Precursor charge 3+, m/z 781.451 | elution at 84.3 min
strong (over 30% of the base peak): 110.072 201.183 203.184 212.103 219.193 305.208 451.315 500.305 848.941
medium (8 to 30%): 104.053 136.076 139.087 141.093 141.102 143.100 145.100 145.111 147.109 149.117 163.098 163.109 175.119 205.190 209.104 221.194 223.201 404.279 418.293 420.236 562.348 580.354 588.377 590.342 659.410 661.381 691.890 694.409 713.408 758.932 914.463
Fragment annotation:
- y1, 451.315
- y3, 713.408
- b3^2, 500.305
- b6^2, 694.409
- b7^2, 758.932
Interpretation: [iTRAQ8plex]-FK[iTRAQ8plex]DIFQEIFDK[iTRAQ8plex] (0.99)
PTMs: an iTRAQ 8-plex tag on the N-terminus, an iTRAQ 8-plex tag on K2 and an iTRAQ 8-plex tag on K11
Intensity explained: 18%
Bonds covered: 5 of 10
Protein: Isocitrate dehydrogenase [NADP], mitochondrial (IDH2, P48735)
Species: Homo sapiens

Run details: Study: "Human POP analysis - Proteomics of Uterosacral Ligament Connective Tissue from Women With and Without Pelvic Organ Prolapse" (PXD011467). Species: Homo sapiens. Sample conditions: material: uterosacral ligament connective tissue. Digestion was done with trypsin. MS instrument: Q Exactive.